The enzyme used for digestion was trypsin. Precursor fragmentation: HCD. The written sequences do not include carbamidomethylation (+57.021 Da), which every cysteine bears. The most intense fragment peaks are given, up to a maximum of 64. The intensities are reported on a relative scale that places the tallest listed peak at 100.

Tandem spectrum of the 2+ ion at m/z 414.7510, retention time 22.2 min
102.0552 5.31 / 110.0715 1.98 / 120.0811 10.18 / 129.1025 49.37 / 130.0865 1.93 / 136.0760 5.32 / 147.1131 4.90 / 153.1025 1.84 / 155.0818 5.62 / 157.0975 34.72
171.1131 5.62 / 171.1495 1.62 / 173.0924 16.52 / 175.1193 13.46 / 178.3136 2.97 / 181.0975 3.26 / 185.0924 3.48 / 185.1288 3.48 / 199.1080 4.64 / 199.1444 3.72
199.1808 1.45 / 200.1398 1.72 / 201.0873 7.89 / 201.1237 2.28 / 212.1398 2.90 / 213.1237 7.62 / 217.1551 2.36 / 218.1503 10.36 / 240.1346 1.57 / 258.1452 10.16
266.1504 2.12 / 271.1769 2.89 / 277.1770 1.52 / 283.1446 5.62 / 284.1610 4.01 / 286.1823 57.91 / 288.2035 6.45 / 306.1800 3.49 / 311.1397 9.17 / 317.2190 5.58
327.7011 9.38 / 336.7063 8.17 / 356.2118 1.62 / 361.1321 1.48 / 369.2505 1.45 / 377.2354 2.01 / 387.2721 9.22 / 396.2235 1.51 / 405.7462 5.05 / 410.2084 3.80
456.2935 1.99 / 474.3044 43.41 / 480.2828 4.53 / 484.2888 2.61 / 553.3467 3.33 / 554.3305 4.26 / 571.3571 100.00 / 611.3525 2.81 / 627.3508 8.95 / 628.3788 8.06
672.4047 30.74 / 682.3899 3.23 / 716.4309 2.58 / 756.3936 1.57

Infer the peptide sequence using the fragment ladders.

The precursor sits at m/z 414.7510 with charge 2+, so the neutral mass is 827.487 Da.

Series: y; read from: C-terminus; start: water plus a proton (19.018):
y1 175.1193: +156.1015 = R
y2 288.2035: +113.0842 = L/I
y3 387.2721: +99.0686 = V
y4 474.3044: +87.0323 = S
y5 571.3571: +97.0527 = P
y6 672.4047: +101.0476 = T
From the last y ion to the whole peptide (MH+): 156.09 = a mass that would fit R, or G + V

Stepping through the b ions from the N-terminus, beginning from a proton (1.007):
b 157.0975: +156.0902 = a mass that would fit R, or G + V
b 258.1452: +101.0477 = T

Combined: [156.0902]TPSVLR. These steps give only the mass of each gap. I and L are not distinguished.

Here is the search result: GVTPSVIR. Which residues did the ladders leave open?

GV accounts for the 156.0902 gap (calc. 156.090).
Peptide mass: 827.487 Da (calculated).

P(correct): 99%
Labelled peaks: 129.1025 -> a2, 157.0975 -> b2, 171.1131 -> int(TP-28), 175.1193 -> y1, 181.0975 -> int(TP-18), 185.0924 -> int(PS), 199.1080 -> int(TP), 201.1237 -> int(VT), 240.1346 -> b3-18, 258.1452 -> b3, 266.1504 -> int(PSV-18), 271.1769 -> y2-17, 277.1770 -> y5-18^2+, 284.1610 -> int(PSV), 286.1823 -> y5^2+, 288.2035 -> y2, 327.7011 -> y6-18^2+, 336.7063 -> y6^2+, 377.2354 -> y7-18^2+, 387.2721 -> y3, 405.7462 -> precursor-18^2+, 456.2935 -> y4-18, 474.3044 -> y4, 553.3467 -> y5-18, 554.3305 -> y5-17, 571.3571 -> y5, 672.4047 -> y6